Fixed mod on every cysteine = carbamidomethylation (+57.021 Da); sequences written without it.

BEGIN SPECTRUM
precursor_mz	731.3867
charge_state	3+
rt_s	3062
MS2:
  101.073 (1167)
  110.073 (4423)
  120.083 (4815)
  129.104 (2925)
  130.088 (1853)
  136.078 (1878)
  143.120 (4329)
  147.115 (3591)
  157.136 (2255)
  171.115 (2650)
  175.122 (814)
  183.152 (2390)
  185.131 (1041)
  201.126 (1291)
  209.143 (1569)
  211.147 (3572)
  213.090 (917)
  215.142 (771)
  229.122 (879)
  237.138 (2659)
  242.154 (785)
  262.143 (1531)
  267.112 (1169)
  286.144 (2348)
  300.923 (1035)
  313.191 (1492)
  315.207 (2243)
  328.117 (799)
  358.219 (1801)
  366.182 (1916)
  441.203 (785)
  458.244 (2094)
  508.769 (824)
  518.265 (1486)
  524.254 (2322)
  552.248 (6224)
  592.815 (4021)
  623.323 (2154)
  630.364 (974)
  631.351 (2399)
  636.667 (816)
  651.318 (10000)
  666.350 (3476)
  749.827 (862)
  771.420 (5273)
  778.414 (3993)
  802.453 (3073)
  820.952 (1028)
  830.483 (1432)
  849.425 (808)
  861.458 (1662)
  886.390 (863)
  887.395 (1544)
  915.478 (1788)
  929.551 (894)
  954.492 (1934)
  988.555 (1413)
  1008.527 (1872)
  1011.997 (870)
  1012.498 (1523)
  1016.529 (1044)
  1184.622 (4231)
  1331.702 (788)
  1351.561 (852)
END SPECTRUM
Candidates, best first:
* ADVEHVPIFPATHFIANADK, 99%
PTMs: none
Formula: C101H150N26O29
Precursor mass error: +14.6 ppm
Explained intensity: 72%
Backbone bonds with an ion: 12 of 19
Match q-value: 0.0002
Organism: Carnobacterium maltaromaticum
Fragment matches: y1 at 147.115, y2 at 262.143, y5 at 518.265, y6 at 631.351, y7 at 778.414, y8 at 915.478, y8^2 at 458.244, y9 at 1016.529, y9^2 at 508.769, y11 at 1184.622, y11^2 at 592.815, y12 at 1331.702, y12^2 at 666.350, y14^2 at 771.420, y15^2 at 820.952, b3 at 286.144, b5 at 552.248, b6 at 651.318, b8 at 861.458, b9 at 1008.527, y1-18 at 129.104, y1-17 at 130.088, a5 at 524.254, a6 at 623.323, IA-28 internal at 157.136, PI-28 internal at 183.152, IA internal at 185.131, VE-28 internal at 201.126, HV-28 internal at 209.143, PI internal at 211.147, VE internal at 229.122, HV internal at 237.138, EH internal at 267.112, PIF internal at 358.219, VEH internal at 366.182, imm H at 110.073, imm F at 120.083

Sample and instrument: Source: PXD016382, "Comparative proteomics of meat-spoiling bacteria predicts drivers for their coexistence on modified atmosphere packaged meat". The sample: material: bacterial cells; medium: meat simulation medium; time: exponential growth phase. Proteins were proteolysed with trypsin. MS2 spectra: HCD, acquired on Q Exactive HF-X.